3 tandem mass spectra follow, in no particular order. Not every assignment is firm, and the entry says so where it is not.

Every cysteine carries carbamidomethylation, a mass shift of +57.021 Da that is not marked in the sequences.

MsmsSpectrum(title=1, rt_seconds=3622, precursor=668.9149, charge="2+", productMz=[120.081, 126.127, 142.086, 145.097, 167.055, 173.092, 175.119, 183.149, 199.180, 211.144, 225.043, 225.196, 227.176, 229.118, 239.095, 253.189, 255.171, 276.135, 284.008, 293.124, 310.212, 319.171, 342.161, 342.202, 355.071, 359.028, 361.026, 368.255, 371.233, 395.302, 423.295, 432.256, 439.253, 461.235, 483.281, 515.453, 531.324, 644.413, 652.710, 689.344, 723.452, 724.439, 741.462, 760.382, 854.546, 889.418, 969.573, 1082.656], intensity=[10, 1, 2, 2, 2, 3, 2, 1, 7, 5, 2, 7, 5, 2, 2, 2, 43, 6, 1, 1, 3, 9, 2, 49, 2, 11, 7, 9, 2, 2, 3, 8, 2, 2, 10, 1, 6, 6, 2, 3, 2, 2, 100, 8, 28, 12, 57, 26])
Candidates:
- [+42.0106]-VILDLPLVIGSR: firm, 99%
Fragment ions:
  741.462 y7
  969.573 y9
  342.202 internal ILD
  255.171 b2
  854.546 y8
  1082.656 y10
  483.281 b4
  368.255 b3
  319.171 y3
  432.256 y4
  644.413 y6
  531.324 y5
  227.176 a2
  211.144 internal LP
  423.295 internal LPLV
  310.212 internal PLV
  371.233 y7^2
  439.253 internal LDLP
  229.118 internal LD
  175.119 y1
  723.452 y7-H2O
  724.439 y7-NH3
  142.086 b1
  183.149 internal LP-CO

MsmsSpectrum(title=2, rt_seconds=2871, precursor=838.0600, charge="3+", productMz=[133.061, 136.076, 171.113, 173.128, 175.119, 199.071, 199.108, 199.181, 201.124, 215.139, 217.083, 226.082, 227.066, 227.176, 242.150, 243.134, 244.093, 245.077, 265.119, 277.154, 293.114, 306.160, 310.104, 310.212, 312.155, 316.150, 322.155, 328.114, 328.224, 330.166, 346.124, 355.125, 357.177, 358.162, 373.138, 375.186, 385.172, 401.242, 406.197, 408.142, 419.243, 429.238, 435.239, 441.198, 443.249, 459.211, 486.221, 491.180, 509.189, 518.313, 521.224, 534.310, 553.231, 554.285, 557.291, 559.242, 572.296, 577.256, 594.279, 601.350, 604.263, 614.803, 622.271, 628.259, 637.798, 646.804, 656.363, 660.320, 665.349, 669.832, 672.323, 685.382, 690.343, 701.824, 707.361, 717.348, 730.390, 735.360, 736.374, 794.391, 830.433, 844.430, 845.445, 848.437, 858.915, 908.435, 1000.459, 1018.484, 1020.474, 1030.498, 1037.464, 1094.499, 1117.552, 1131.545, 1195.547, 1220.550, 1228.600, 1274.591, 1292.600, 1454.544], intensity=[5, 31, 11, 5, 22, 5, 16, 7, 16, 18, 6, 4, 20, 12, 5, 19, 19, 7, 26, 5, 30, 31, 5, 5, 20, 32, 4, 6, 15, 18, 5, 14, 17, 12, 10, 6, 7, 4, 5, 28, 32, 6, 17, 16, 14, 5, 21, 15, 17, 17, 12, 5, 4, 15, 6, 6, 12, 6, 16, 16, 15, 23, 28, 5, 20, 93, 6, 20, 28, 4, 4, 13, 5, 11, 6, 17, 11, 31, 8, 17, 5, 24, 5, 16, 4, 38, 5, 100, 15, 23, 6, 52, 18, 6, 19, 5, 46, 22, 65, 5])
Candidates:
- YEDTLLLEDQPTGENEM[+15.9949]VIMR: tentative, 60%
- YEDTLLLEDQPTGENEMVIM[+15.9949]R: tentative, 40%
Fragment ions under the best match:
  646.804 y11^2
  1292.600 y11
  1094.499 y9
  1228.600 y11-CH4SO
  908.435 y7
  419.243 y3
  735.360 b6
  136.076 imm Y
  306.160 y2
  293.114 b2
  622.271 b5
  408.142 b3
  665.349 y5
  265.119 a2
  844.430 y7-CH4SO
  614.803 y11-CH4SO^2
  1030.498 y9-CH4SO
  1274.591 y11-H2O
  175.119 y1
  486.221 internal LEDQ
  312.155 internal DTL-H2O
  227.066 internal ED-H2O
  637.798 y11-H2O^2
  243.134 internal LE
  244.093 internal DQ
  1195.547 y10
  330.166 internal DTL
  215.139 internal TL
  717.348 b6-H2O
  509.189 b4
  794.391 y6
  518.313 y4
  848.437 b7
  594.279 a5
  601.350 y5-CH4SO
  199.108 internal PT
  328.224 internal TLL
  491.180 b4-H2O
  604.263 b5-H2O
  355.125 internal EDQ-H2O
  443.249 internal DTLL
  358.162 internal LED
  227.176 internal LL
  701.824 y12-H2O^2
  730.390 y6-CH4SO
  171.113 internal PT-CO
  373.138 internal EDQ
  385.172 internal PTGE
  199.181 internal LL-CO
  245.077 internal ED
  1131.545 y10-CH4SO
  707.361 a6
  328.114 internal EDT-H2O
  217.083 internal DT
  346.124 internal EDT
  459.211 internal EDTL
  628.259 internal PTGENE
  830.433 b7-H2O
  199.071 internal DT-H2O
  310.212 internal TLL-H2O

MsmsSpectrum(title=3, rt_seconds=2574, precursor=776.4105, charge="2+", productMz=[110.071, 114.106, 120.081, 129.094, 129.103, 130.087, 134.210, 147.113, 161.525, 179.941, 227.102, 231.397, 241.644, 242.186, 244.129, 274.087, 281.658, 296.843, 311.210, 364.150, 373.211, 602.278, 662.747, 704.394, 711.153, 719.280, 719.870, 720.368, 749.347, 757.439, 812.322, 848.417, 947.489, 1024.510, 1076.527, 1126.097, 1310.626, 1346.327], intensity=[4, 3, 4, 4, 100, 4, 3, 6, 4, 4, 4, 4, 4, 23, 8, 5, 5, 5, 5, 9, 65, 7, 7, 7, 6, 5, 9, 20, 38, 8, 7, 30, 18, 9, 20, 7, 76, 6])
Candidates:
- IKSFEVVFNDPEK: firm, 99%
Fragment ions:
  129.103 y1-H2O
  1310.626 y11
  373.211 y3
  749.347 y6
  848.417 y7
  242.186 b2
  1076.527 y9
  947.489 y8
  364.150 internal SFE
  719.870 y12^2
  602.278 y5
  704.394 b6
  147.113 y1
  311.210 b3-H2O
  120.081 imm F
  130.087 y1-NH3
  227.102 internal PE

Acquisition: The sample was prepared from Homo sapiens. Digestion enzyme: trypsin. The spectra were recorded with HCD fragmentation.